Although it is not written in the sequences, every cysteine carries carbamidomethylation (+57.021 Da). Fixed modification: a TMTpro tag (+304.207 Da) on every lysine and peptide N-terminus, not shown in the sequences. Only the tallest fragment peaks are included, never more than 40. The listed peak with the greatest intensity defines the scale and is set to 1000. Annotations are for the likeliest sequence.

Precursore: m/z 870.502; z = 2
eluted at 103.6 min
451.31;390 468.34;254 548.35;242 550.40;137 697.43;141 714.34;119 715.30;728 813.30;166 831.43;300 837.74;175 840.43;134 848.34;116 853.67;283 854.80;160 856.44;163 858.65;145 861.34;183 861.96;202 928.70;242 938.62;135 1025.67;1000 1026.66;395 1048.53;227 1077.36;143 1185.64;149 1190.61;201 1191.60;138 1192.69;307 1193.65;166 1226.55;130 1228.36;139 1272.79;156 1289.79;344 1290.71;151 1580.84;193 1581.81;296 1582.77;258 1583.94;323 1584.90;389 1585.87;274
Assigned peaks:
| m/z | ion |
|---|---|
| 451.31 | y(1) |
| 468.34 | b(1) |
| 550.40 | y(2) |
| 697.43 | b(3)-H2O |
| 715.30 | b(3) |
| 831.43 | y(5) |
| 861.34 | p-H2O²⁺ |
| 928.70 | y(6) |
| 1025.67 | y(7) |
| 1026.66 | y(7) iso1 |
| 1185.64 | y(8) |
| 1190.61 | b(8) |
| 1191.60 | b(8) iso1 |
| 1272.79 | y(9) |
| 1289.79 | b(9) |
| 1290.71 | b(9) iso1 |
Top hit: YSCPPPALVK (99%)
Mods: only the fixed ones
Elemental formula: C68[13C]14H132N14[15N]4O20S
Theoretical neutral mass: 1738.9937 Da
Intensity explained: 50%
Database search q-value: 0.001
Source protein: Centriolar satellite-associated tubulin polyglutamylase complex regulator 1 (CSTPP1, Q9H6J7)
Species: Homo sapiens
Measured neutral mass: 1738.989 Da
Order not shown by the fragments: P6-L8

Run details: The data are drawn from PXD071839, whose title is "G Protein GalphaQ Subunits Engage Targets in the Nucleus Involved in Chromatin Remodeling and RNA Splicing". Sample from Homo sapiens. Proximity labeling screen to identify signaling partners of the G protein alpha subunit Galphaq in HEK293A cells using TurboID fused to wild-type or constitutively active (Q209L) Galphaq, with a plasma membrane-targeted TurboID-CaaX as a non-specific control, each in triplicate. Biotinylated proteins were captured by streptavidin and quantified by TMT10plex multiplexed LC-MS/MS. Sample details: strain: HEK293A; material: cells; extract: streptavidin pulldown of biotinylated proteins; multiplexed conditions: Galphaq(Q209L)-TurboID, Galphaq(wild type)-TurboID, TurboID-CaaX control. Peptides were generated by digestion with trypsin. Tandem mass spectra were obtained on Orbitrap Fusion by means of CID fragmentation. Fragment tolerance: 0.5 m/z.